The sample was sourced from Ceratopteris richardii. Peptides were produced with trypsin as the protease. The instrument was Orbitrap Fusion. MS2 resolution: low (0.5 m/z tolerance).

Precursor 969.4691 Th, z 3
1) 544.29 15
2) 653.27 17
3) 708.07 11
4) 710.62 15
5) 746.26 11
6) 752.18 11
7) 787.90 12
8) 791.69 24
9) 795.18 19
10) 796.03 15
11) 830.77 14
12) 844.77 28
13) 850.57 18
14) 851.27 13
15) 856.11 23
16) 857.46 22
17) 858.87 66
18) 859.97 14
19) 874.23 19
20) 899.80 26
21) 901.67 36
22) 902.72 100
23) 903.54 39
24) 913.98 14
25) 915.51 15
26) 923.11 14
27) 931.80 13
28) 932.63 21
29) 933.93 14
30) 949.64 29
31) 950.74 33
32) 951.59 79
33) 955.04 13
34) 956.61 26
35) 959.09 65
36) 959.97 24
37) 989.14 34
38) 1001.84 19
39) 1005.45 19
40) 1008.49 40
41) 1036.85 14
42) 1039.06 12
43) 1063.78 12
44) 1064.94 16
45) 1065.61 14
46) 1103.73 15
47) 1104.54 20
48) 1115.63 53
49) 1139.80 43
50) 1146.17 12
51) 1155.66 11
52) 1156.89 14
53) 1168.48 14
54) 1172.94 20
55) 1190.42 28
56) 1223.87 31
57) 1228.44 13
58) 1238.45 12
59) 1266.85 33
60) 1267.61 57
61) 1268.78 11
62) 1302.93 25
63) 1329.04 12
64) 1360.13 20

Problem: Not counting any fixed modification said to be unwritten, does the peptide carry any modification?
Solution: No, there is none to report.

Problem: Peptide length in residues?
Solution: 27 residues long.

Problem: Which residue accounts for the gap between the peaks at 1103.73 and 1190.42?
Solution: It works out to 86.69, which fits serine (S) (residue mass 87.03).

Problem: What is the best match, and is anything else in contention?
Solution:
  GMNASTDTLVLSQPWSVNSSTSNEKPR | very high, 99%

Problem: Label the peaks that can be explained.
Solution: 544.29 b6-18, 710.62 y19^3, 746.26 y13^2, 795.18 y14^2, 858.87 y15^2, 902.72 y16^2, 950.74 y26^3, 951.59 b18^2, 959.09 y17^2, 1005.45 y9, 1008.49 y18^2, 1064.94 y19^2, 1103.73 b11, 1115.63 y20^2, 1172.94 y21^2, 1190.42 b12, 1223.87 y22^2, 1267.61 y23^2, 1302.93 y24^2, 1360.13 y25^2